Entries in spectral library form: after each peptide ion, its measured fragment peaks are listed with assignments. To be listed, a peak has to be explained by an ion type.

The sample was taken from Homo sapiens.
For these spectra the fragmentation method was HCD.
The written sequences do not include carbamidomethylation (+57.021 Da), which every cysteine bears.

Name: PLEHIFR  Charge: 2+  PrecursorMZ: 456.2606
110.072	20	immonium H
120.081	48	immonium F
175.120	33	y1
183.150	58	a2
211.144	26	b2
249.098	5	int EH-H2O
267.110	6	int EH
286.671	25	y4++
322.188	18	y2
340.189	9	b3
342.186	4	y5-H2O++
351.191	4	y5++
380.197	4	int LEH
407.733	17	y6++
435.273	19	y3
572.332	51	y4
683.369	4	y5-H2O
701.375	100	y5
814.463	47	y6
911.515	6	prec
How sure: 99%

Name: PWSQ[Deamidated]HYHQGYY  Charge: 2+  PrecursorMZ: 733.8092
101.072	17	immonium Q
110.072	44	immonium H
136.076	69	immonium Y
159.092	32	immonium W
182.082	27	y1
193.098	20	int GY-CO
221.092	6	int GY
256.146	100	a2
266.126	16	b2-H2O
274.120	5	int WS
284.141	82	b2
301.130	6	int HY
345.143	23	y2
349.152	18	int QGY
371.171	18	b3
429.188	13	int YHQ
469.198	8	b7++
512.217	13	y4-H2O
530.224	15	y4
533.231	30	b8++
553.231	6	b9-NH3++
561.742	60	b9++
609.280	8	a5
637.272	19	b5
643.275	34	b10++
643.777	42	b10++ iso1
667.281	32	y5
685.282	21	y10++
725.296	19	prec-NH3++
772.344	5	a6
782.322	14	b6-H2O
800.337	23	b6
830.342	13	y6
909.405	12	a7
937.403	31	b7
967.406	20	y7
1096.445	7	y8
1122.479	6	b9
1166.459	7	y9-NH3
1183.485	59	y9
1369.551	21	y10
How sure: 99%

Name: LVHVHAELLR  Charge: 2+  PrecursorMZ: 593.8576
110.072	34	immonium H
158.093	2	y1-NH3
175.120	12	y1
185.166	5	a2
209.141	26	int VH-CO
237.136	33	int VH
320.137	3	int HAE-H2O
332.209	16	b3-H2O
336.204	2	int VHV
338.148	2	int HAE
350.221	39	b3
369.719	6	y6++
401.289	8	y3
419.254	2	y7++
421.294	4	a4
449.290	5	b4
451.234	5	int HAEL
487.782	15	y8++
530.334	6	y4
537.319	2	y9++
584.344	5	y5-NH3
601.370	24	y5
721.406	2	y6-NH3
738.430	100	y6
786.431	2	b7
837.499	43	y7
974.558	13	y8
How sure: 99%

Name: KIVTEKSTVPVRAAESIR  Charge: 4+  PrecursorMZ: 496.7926
102.055	3	immonium E
173.127	5	int VT-CO
175.118	5	y1
185.164	15	int IV-CO
201.122	3	int VT
213.159	6	int IV
225.159	4	b2-NH3
242.187	3	b2
324.228	4	b3-NH3
333.527	5	y9+++
341.254	3	b3
375.230	3	y3
451.267	3	y8++
471.941	7	y13+++
491.275	3	y9-NH3++
492.281	4	prec-H2O++++
492.537	25	prec-NH3++++
492.787	27	prec-NH3++++ iso1
499.789	100	y9++
548.637	16	y15+++
549.320	20	y10++
571.335	7	b5
581.662	40	y16+++
599.845	38	y11++
619.356	22	y17+++
634.357	6	y12-H2O++
643.361	73	y12++
646.341	4	y6
699.435	4	b6
707.404	13	y13++
771.931	7	y14++
772.435	8	y14++ iso1
822.452	18	y15++
How sure: 99%